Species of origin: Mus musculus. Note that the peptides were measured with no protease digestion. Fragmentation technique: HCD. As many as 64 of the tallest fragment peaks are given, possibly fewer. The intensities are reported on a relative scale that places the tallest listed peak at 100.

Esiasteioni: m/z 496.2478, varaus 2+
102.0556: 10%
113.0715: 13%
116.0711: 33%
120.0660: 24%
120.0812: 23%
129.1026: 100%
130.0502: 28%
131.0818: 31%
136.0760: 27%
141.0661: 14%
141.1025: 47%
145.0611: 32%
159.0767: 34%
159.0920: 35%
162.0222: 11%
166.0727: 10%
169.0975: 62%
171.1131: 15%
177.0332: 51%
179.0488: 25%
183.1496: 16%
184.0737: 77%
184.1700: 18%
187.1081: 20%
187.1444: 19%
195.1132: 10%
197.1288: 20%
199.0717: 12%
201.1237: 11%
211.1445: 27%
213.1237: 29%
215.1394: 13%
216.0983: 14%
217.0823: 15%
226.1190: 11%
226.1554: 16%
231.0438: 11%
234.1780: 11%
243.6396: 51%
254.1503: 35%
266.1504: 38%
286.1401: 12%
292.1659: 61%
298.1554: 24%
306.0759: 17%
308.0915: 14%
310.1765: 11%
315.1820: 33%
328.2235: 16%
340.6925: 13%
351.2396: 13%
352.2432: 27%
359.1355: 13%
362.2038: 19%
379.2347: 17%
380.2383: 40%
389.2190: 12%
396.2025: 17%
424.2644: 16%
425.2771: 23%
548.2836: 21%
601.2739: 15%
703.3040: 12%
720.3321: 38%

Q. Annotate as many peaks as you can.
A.
120.0660: y1+
362.2038: y3+
548.2836: y4+
720.3321: y6+
159.0767: b2+
102.0556: y1-H2O+
216.0983: y2-H2O+
217.0823: y2-NH3+
703.3040: y6-NH3+
141.0661: b2-H2O+
254.1503: b3-H2O+
131.0818: a2+
159.0920: imm(W)

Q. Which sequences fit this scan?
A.
1. GTIGDWKNT, 99%

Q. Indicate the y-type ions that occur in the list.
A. y1, y3, y4 and y6.

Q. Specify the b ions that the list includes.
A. b2.

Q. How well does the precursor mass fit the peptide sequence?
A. The m/z calculates to 496.2458, so the error is +4.0 ppm.